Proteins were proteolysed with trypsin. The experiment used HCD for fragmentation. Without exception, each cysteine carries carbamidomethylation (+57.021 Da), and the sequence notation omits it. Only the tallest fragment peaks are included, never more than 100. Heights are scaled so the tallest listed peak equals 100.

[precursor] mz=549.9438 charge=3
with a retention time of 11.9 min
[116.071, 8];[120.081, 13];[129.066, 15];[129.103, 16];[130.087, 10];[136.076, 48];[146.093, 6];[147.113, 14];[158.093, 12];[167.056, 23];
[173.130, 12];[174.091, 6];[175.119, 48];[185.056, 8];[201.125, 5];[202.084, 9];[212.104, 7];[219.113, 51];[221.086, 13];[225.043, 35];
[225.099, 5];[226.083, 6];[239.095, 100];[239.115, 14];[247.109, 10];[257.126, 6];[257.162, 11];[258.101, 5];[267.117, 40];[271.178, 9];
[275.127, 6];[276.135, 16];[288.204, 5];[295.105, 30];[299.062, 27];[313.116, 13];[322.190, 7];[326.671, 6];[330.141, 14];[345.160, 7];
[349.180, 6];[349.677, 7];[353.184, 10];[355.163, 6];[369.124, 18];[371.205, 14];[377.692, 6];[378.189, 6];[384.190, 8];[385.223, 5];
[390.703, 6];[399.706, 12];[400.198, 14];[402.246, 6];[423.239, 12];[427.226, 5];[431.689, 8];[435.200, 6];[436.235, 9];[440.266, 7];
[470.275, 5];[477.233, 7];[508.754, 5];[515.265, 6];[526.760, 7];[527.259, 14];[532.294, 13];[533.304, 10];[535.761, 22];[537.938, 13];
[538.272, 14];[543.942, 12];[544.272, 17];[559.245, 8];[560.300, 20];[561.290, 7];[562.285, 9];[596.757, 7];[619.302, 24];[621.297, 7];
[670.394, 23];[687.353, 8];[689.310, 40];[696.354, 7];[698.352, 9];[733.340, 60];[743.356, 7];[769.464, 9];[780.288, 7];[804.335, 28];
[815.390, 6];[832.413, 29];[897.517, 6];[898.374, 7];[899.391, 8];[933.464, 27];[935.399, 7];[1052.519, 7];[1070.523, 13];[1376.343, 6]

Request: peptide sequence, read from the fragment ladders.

Precursor at m/z 549.9438 and 3+, hence neutral mass 1646.810 Da.

Stepping through the y ions from the C-terminus, beginning from water plus a proton (19.018):
y1 175.119: +156.101 = R
y2 288.204: +113.085 = L/I
y3 402.246: +114.042 = N
y4 562.285: +160.039 = C(+57.02)
y5 619.302: +57.017 = G
y6 733.340: +114.038 = N
y7 832.413: +99.073 = V
y8 933.464: +101.051 = T
y9 1070.523: +137.059 = H
Delta mass, final y ion to intact peptide (MH+): 577.29 = a stretch of undetermined residues

These singly charged ions give only part of the sequence: [577.29]HTVNGCNLR. L is written for L/I.

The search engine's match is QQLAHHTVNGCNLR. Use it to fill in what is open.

QQLAH weighs 577.297, for the gap of 577.29.
Peptide mass: 1646.806 Da (calculated).

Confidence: confident
Interpreted peaks:
mz,ion
158.093,y1-NH3
175.119,y1
239.115,b2-H2O
257.126,b2
271.178,y2-NH3
288.204,y2
322.190,internal LAH
349.180,b6-H2O^2
349.677,b6-NH3^2
353.184,b3-NH3
385.223,y3-NH3
399.706,b7-H2O^2
400.198,b7-NH3^2
402.246,y3
423.239,b4-H2O
515.265,b9^2
526.760,y9-H2O^2
535.761,y9^2
543.942,precursor-H2O^3
544.272,precursor-NH3^3
560.300,b5-H2O
562.285,y4
619.302,y5
687.353,y12-H2O^2
696.354,y12^2
733.340,y6
815.390,y7-NH3
832.413,y7
933.464,y8
1052.519,y9-H2O
1070.523,y9